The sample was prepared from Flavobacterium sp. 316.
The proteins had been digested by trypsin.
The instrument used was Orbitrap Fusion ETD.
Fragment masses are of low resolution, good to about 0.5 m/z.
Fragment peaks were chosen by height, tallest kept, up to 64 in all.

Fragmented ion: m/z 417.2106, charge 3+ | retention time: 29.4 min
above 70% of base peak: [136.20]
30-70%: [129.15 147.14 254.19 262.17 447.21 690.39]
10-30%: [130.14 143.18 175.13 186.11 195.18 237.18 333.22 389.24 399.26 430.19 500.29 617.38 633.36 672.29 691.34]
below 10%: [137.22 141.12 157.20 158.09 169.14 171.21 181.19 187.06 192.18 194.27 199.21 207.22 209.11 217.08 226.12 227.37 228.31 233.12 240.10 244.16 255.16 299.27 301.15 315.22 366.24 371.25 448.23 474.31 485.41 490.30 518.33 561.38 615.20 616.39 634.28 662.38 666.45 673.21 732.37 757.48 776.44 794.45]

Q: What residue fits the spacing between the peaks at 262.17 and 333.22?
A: The difference is 71.05, which corresponds to alanine (A), residue mass 71.04.

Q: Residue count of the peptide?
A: 11 residues.

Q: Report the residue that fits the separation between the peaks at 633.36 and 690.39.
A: The spacing of 57.03 matches glycine (G), whose residue mass is 57.02.

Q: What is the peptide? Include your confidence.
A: RPYTDGLNADK
Confidence: 99%

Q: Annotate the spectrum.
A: 136.20 immonium Y | 254.19 b2 | 447.21 y4 | 262.17 y2 | 129.15 a1 or y1-H2O | 147.14 y1 | 690.39 b6 | 333.22 y3 | 633.36 b5 | 430.19 y4-NH3 | 389.24 a3 | 500.29 b4-H2O | 399.26 b3-H2O | 617.38 y6 | 237.18 b2-NH3 | 672.29 b6-H2O | 691.34 b6 iso1 | 226.12 a2 | 448.23 y4 iso1 | 244.16 y2-H2O | 518.33 b4 | 634.28 b5 iso1 | 673.21 b6-H2O iso1 | 315.22 y3-H2O | 732.37 y7 | 209.11 b3^2

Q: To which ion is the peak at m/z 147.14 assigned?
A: m/z 147.14: y1, the last residue (K), charge 1+.

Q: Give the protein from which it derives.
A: Dihydrolipoyl dehydrogenase (lpdA, A0AA94F1R5, Flavobacterium columnare), residues 274 to 284 (shared; other genes: 3).